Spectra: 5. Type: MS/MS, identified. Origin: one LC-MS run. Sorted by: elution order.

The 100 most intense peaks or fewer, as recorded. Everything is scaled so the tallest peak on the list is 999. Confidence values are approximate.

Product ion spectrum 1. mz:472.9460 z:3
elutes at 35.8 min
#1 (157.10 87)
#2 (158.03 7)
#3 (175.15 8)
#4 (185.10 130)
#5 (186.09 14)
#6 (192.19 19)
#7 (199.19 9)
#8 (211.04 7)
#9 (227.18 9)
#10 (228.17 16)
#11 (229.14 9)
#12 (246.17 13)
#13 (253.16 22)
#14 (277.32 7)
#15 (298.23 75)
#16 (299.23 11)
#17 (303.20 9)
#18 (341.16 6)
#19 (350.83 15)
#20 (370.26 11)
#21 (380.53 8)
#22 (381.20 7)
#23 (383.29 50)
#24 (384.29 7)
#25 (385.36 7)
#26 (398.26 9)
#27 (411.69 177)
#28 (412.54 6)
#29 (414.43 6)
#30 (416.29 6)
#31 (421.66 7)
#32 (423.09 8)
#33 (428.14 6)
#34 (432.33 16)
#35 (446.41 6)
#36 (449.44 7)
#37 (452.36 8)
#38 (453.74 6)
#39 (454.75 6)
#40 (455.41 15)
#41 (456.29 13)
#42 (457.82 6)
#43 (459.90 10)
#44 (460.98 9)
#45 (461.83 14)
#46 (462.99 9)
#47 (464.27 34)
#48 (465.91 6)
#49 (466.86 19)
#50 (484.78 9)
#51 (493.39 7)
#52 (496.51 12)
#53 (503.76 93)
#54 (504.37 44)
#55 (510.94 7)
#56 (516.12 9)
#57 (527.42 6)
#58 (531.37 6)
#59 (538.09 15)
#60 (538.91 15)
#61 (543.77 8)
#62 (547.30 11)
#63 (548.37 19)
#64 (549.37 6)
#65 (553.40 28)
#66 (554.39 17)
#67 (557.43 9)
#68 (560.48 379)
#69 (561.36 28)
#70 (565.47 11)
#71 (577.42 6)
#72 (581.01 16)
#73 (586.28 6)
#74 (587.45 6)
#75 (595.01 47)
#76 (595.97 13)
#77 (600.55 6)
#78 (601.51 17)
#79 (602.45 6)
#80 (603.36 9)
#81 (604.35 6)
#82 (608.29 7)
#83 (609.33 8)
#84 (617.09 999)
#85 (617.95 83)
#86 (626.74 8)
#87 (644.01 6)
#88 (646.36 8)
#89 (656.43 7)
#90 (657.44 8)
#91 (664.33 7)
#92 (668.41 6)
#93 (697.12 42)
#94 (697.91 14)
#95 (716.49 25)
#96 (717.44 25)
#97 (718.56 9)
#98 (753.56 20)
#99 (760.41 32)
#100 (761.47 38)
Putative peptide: AIIIDKPQIYSR - fairly high
Modified residues: none | Precursor mass error: +1.8 ppm | Protein's organism: Cutibacterium granulosum
Annotation: [(617.09, "y10++"), (560.48, "y9++"), (411.69, "y10+++"), (185.10, "b2+"), (503.76, "y8++"), (157.10, "a2+ or y1-H2O+"), (298.23, "b3+"), (383.29, "a4+")]

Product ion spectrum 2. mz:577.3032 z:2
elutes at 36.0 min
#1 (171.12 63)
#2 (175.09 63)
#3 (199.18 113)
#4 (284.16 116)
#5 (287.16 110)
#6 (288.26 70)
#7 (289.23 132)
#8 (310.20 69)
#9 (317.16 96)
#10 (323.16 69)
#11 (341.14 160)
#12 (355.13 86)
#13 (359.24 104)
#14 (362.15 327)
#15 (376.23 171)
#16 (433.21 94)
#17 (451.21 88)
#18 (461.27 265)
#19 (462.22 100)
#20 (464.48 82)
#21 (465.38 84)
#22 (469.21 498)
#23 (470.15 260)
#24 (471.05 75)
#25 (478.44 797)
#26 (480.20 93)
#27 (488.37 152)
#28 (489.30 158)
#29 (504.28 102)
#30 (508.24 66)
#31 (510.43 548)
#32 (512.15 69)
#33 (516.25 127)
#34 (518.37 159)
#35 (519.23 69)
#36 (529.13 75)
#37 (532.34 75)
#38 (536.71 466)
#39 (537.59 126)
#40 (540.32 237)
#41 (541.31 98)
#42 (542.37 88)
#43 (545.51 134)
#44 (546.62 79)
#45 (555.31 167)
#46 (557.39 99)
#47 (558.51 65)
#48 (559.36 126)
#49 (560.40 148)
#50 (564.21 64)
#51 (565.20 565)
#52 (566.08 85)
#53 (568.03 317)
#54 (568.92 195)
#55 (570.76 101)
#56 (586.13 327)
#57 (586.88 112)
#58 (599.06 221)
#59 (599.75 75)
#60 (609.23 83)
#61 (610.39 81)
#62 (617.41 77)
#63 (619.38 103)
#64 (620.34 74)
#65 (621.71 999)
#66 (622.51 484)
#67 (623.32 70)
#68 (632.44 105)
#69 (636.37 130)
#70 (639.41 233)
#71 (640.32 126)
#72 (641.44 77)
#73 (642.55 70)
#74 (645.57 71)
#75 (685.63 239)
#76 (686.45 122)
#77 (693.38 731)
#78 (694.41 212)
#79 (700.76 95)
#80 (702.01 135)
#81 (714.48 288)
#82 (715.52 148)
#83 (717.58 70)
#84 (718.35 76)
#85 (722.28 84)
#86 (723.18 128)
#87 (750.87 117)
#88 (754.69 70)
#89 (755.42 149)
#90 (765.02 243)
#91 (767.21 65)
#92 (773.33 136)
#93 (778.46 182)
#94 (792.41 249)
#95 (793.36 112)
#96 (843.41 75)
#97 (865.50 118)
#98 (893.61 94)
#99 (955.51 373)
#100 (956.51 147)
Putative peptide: VVYVGM[+15.9949]LSGGR - fairly high
Modified residues: oxidation on M6 | Precursor mass error: -3.7 ppm
Annotation: [(478.44, "y9++"), (693.38, "y7+"), (955.51, "y9+"), (362.15, "b3+"), (568.03, "precursor-H2O++"), (461.27, "b4+"), (792.41, "y8+"), (694.41, "y7+ M+1"), (778.46, "b7+"), (376.23, "y4+"), (518.37, "b5+"), (489.30, "y5+"), (956.51, "y9+ M+1"), (289.23, "y3+"), (636.37, "y6+"), (865.50, "b8+"), (199.18, "b2+"), (793.36, "y8+ M+1"), (359.24, "y4-NH3+"), (462.22, "b4+ M+1"), (519.23, "b5+ M+1"), (171.12, "a2+"), (175.09, "y1+")]

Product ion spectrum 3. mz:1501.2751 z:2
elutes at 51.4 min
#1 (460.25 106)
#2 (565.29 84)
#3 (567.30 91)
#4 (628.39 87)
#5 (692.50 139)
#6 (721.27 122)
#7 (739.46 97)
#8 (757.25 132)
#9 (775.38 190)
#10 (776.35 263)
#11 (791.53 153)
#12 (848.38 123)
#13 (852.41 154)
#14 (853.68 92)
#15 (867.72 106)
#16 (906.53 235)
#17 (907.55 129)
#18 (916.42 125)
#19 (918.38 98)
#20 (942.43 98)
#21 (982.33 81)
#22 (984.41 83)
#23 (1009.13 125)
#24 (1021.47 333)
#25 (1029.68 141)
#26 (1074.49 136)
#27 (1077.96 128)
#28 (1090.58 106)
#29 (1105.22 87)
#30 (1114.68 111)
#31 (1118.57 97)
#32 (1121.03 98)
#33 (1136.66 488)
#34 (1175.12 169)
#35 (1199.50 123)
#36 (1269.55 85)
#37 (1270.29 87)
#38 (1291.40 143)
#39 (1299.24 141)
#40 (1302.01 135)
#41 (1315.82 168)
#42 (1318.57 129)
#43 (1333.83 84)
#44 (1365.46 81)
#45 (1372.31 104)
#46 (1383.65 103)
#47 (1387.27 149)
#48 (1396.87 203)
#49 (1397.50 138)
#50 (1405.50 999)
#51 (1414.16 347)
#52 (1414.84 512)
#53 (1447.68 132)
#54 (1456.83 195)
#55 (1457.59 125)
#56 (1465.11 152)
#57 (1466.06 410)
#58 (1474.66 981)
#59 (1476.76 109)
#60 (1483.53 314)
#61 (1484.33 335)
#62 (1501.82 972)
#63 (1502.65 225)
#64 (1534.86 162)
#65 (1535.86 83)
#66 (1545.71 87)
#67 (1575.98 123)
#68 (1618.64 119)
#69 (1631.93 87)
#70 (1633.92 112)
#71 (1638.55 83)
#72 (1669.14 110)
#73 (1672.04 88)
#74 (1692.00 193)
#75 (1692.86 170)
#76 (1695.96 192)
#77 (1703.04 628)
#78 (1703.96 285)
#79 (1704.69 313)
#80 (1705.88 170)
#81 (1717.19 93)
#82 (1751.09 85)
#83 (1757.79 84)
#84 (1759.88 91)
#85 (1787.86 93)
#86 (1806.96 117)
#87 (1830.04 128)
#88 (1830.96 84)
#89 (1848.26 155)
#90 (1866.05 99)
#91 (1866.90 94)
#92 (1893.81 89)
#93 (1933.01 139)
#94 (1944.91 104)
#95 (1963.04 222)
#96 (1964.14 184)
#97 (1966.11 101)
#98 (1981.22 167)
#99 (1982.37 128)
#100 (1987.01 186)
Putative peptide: SHGVVLVVDDDRRPLGLVSPDEADGIDR - fairly high
Modified residues: none | Precursor mass error: +3.1 ppm
Annotation: [(1136.66, "b11+"), (1414.16, "b27++"), (1021.47, "b10+"), (906.53, "b9+"), (1963.04, "y18-H2O+"), (1456.83, "y14+"), (775.38, "y7+"), (1964.14, "y18-H2O+ M+1"), (1981.22, "y18+"), (791.53, "b8+"), (692.50, "b7+"), (1074.49, "y10+"), (907.55, "b9+ M+1"), (1982.37, "y18+ M+1"), (460.25, "y4+"), (1866.05, "y17+"), (1118.57, "b11-H2O+"), (1866.90, "y17+ M+1"), (628.39, "y6-H2O+"), (1545.71, "b14+"), (1269.55, "y12-NH3+"), (565.29, "a6+")]

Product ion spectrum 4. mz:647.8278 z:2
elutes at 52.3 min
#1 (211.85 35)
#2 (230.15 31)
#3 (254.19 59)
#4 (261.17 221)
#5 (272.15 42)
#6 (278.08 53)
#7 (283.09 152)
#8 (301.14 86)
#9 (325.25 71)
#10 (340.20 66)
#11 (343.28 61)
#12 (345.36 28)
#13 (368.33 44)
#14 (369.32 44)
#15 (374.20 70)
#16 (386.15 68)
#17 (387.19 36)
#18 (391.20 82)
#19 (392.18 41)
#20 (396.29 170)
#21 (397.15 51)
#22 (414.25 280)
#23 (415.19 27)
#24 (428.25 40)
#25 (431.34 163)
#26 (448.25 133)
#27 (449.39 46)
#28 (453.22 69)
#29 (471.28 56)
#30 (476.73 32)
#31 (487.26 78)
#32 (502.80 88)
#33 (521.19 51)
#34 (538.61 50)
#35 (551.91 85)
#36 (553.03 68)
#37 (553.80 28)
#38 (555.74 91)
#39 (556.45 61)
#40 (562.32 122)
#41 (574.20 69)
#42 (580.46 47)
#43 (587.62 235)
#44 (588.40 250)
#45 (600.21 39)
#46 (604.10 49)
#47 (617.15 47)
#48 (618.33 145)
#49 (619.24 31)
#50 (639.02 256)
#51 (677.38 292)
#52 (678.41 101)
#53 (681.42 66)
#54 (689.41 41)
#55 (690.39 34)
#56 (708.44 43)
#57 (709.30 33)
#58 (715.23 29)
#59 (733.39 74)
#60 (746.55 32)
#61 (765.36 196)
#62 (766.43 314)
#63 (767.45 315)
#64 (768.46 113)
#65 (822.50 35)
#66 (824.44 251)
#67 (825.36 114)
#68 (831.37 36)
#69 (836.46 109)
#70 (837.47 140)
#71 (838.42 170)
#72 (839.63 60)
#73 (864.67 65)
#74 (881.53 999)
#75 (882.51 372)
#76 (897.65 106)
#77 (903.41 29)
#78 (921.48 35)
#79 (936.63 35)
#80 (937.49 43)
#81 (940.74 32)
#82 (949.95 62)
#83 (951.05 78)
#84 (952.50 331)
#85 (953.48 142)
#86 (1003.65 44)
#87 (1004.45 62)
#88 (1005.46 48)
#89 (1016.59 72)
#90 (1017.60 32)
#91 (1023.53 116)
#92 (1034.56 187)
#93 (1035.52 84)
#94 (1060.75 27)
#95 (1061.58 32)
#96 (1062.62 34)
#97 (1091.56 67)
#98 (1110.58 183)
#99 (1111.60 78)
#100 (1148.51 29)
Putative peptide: ALSAAGFDMGIGGK - high
Modified residues: none | Precursor mass error: +1.8 ppm | Protein's organism: Cutibacterium granulosum
Annotation: [(881.53, "y9+"), (882.51, "y9+ M+1"), (952.50, "y10+"), (677.38, "y7+"), (414.25, "b5+"), (639.02, "precursor-H2O++"), (824.44, "y8+"), (261.17, "y3+"), (1034.56, "b11+"), (1110.58, "y12+"), (396.29, "b5-H2O+"), (431.34, "y5+"), (618.33, "b7+"), (953.48, "y10+ M+1"), (562.32, "y6+"), (1023.53, "y11+"), (825.36, "y8+ M+1"), (836.46, "a9+"), (678.41, "y7+ M+1"), (555.74, "y12++"), (1035.52, "b11+ M+1"), (1111.60, "y12+ M+1"), (733.39, "b8+"), (1016.59, "b11-H2O+"), (325.25, "b4-H2O+"), (374.20, "y4+"), (453.22, "b6-H2O+"), (1091.56, "b12+"), (343.28, "b4+"), (254.19, "b3-H2O+"), (471.28, "b6+"), (397.15, "b5-H2O+ M+1"), (272.15, "b3+"), (921.48, "b10+"), (1017.60, "b11-H2O+ M+1"), (619.24, "b7+ M+1"), (903.41, "b10-H2O+"), (1148.51, "b13+"), (415.19, "b5+ M+1")]

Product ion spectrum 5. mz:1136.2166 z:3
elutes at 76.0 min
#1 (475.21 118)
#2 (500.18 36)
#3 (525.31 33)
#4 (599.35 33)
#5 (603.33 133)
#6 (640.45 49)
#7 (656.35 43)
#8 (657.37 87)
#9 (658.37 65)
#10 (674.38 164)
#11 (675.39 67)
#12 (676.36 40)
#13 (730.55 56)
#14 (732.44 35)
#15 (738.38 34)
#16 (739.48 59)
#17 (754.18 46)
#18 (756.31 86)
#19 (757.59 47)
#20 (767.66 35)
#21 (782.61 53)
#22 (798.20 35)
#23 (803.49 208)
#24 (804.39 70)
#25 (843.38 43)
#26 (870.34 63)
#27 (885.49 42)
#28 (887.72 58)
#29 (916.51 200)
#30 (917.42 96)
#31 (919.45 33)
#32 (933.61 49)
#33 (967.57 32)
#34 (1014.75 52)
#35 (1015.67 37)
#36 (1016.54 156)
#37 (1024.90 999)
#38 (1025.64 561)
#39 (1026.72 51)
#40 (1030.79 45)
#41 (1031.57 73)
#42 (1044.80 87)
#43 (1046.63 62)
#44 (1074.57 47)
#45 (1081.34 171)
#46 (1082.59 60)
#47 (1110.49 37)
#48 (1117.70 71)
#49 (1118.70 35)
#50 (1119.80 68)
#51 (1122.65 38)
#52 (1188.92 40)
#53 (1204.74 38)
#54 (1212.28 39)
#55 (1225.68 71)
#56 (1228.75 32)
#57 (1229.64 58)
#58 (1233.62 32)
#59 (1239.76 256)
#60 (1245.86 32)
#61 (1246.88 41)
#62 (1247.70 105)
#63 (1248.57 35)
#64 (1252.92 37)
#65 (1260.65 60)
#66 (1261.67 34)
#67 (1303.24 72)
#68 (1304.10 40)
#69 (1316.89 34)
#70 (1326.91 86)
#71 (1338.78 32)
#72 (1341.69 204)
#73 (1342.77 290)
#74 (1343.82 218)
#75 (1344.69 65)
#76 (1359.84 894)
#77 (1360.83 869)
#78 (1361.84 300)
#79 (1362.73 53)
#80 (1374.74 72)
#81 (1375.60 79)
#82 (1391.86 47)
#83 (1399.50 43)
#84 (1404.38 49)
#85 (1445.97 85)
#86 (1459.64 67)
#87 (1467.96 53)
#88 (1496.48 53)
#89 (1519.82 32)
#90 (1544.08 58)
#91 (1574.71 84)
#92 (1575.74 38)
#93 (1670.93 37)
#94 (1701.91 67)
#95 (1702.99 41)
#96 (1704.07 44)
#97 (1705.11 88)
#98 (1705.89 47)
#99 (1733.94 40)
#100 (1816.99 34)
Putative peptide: TLVNTNIFQSQIPGGMLSNMESQLEAQGAGDR - fairly high
Modified residues: none | Precursor mass error: -0.4 ppm | Protein's organism: Cutibacterium granulosum
Annotation: [(1024.90, "y20++"), (1359.84, "b12+"), (1360.83, "b12+ M+1"), (1342.77, "b12-NH3+"), (1343.82, "b12-NH3+ M+1"), (803.49, "y8+"), (1341.69, "b12-H2O+"), (916.51, "y9+"), (1081.34, "y21++"), (674.38, "y7+"), (603.33, "y6+"), (475.21, "y5+"), (917.42, "y9+ M+1"), (657.37, "y7-NH3+"), (1044.80, "y10+"), (756.31, "b7+"), (1574.71, "y15-H2O+"), (1031.57, "b9+"), (804.39, "y8+ M+1"), (675.39, "y7+ M+1"), (1701.91, "b16+"), (1260.65, "y12+"), (739.48, "b7-NH3+"), (1229.64, "b11-NH3+"), (656.35, "y7-H2O+"), (885.49, "b8-H2O+"), (1702.99, "b16+ M+1"), (1261.67, "y12+ M+1"), (1228.75, "b11-H2O+")]

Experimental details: The sample under study is from Cutibacterium granulosum DSM 20700. For digestion, trypsin was used. The fragmentation method was CID, and the measurements were made on Orbitrap Fusion Lumos. Fragment masses are of low resolution, good to about 0.5 m/z.